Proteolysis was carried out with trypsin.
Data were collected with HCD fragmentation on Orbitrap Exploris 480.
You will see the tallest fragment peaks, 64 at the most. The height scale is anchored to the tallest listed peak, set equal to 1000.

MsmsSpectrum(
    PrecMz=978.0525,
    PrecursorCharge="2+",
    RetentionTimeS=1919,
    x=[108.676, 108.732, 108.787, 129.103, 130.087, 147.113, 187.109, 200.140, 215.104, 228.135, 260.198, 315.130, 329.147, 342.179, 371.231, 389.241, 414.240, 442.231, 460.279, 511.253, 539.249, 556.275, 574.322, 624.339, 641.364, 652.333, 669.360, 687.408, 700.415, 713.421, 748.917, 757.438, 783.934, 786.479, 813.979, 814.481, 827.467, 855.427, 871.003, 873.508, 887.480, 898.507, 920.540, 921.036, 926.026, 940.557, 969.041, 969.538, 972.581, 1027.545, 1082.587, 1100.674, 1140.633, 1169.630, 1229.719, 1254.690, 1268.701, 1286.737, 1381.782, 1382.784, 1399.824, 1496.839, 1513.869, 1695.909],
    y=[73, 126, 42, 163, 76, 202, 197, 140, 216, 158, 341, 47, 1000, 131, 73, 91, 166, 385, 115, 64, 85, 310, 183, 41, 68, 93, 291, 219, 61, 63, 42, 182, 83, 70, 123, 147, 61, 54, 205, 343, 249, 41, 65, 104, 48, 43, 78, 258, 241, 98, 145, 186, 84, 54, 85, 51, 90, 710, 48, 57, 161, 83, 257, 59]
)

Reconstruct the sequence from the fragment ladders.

The precursor sits at m/z 978.0525 with charge 2+, so the neutral mass is 1954.090 Da.

We read the y series from the C-terminus, starting from water plus a proton (19.018):
y1 147.113: +128.095 = K
y2 260.198: +113.085 = L/I
y3 389.241: +129.043 = E
y4 460.279: +71.038 = A
y5 574.322: +114.043 = N
y6 687.408: +113.086 = L/I
y7 786.479: +99.071 = V
y8 873.508: +87.029 = S
y9 972.581: +99.073 = V
y10 1100.674: +128.093 = K
y11 1229.719: +129.045 = E
y12 1286.737: +57.018 = G
y13 1399.824: +113.087 = L/I
y14 1513.869: +114.045 = N
Subtract the last y ion from the whole peptide (MH+): 441.23 = an unassigned stretch

b fragments, read from the N-terminus, starting with one proton (1.007):
b2 215.104: +214.097 = a gap (could be D + V, in either order)
b3 329.147: +114.043 = N
b4 442.231: +113.084 = L/I
b5 556.275: +114.044 = N
b6 669.360: +113.085 = L/I
b? 855.427: +186.067 = a gap (could be W, or A + D, or E + G, in either order)
b? 1082.587: +227.160 = a gap (could be K + V, in either order)
b? 1169.630: +87.043 = S
b? 1268.701: +99.071 = V
b? 1381.782: +113.081 = L/I
b? 1695.909: +314.127 = a gap (could be Q + W, in either order)
The whole peptide (MH+ - H2O) lies 241.18 above the last b ion, matching a gap (could be K + L/I, in either order)

What the steps support is [214.097]NLNLGEKVSVLNAELK; they leave the rest open. Any L could be I.

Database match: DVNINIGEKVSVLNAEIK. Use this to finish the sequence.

214.097 Da is DV, whose residues add up to 214.095.
Total: 1954.074 Da calculated, 1954.090 Da from the precursor.

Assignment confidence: 0.99
Identified fragments:
ion	m/z
y1-H2O	129.10
y1-NH3	130.09
y1	147.11
a2	187.11
internal NI-CO	200.14
b2	215.10
internal NI	228.14
y2	260.20
internal NAE	315.13
b3	329.15
internal NIN	342.18
y3-H2O	371.23
y3	389.24
a4	414.24
b4	442.23
y4	460.28
b5-NH3	539.25
b5	556.28
y5	574.32
a6	641.36
b6-NH3	652.33
b6	669.36
y6	687.41
y13++	700.42
y14-NH3++	748.92
y14++	757.44
b15++	783.93
y7	786.48
y15++	813.98
y15++ 13C	814.48
b8	855.43
y16++	871.00
y8	873.51
y17++	920.54
y17++ 13C	921.04
parent-H2O++	969.04
parent-NH3++	969.54
y9	972.58
b10	1082.59
y10	1100.67
b11	1169.63
y11	1229.72
b12	1268.70
y12	1286.74
b13	1381.78
y13-NH3	1382.78
y13	1399.82
y14-NH3	1496.84
y14	1513.87
b16	1695.91